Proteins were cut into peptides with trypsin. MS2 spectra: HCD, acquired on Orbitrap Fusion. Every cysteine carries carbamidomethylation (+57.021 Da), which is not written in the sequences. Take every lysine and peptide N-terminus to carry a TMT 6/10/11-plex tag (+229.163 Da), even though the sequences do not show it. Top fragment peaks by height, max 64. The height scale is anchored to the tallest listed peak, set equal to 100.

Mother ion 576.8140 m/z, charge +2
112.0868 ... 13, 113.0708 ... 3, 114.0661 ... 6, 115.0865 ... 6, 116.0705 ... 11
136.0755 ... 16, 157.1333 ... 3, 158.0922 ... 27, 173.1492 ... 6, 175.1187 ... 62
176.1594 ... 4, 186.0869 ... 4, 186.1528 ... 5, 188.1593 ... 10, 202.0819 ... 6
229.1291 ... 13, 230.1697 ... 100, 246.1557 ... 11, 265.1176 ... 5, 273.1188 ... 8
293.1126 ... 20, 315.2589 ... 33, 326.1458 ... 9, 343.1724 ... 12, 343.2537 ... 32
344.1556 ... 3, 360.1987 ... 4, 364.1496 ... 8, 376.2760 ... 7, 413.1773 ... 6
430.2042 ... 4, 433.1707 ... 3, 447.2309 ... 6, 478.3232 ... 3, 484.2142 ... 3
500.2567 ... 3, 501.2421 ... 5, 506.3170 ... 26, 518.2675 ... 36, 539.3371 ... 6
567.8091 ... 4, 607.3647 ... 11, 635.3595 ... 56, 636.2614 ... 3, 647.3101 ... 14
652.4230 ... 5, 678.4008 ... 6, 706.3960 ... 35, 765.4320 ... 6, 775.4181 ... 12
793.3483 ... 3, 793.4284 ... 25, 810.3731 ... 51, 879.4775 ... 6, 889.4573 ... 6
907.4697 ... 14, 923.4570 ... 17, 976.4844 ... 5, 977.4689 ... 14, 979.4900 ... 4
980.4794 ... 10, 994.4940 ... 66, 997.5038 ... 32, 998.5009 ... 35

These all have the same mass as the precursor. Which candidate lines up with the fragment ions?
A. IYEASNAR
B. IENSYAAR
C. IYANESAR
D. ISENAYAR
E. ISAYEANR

IYEASNAR, candidate A. Counting the matched b and y ions gives 13 for A, 5 for B, 7 for C, 5 for D and 5 for E.

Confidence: firm
Peak annotations: tag ion 230.1697; y(1) 175.1187; b(3) 635.3595; y(7) 810.3731; y(5) 518.2675; b(4) 706.3960; a(1) 315.2589; b(1) 343.2537; y(1)-NH3 158.0922; b(2) 506.3170; b(5) 793.4284; int(YE) 293.1126; immonium Y 136.0755; y(6) 647.3101; b(6) 907.4697; immonium R-NH3 112.0868; y(2)-NH3 229.1291; b(5)-H2O 775.4181; y(3)-NH3 343.1724; a(3) 607.3647; y(2) 246.1557; int(YEA) 364.1496; int(ASN) 273.1188; a(6) 879.4775; int(SN) 202.0819; y(4) 447.2309; b(6)-H2O 889.4573; a(4) 678.4008; a(5) 765.4320; y(5)-NH3 501.2421; int(YE-CO) 265.1176; int(NA) 186.0869; parent-H2O 2+ 567.8091; y(4)-NH3 430.2042; y(3) 360.1987; y(5)-H2O 500.2567; y(7)-NH3 793.3483; int(ASNA) 344.1556; a(2) 478.3232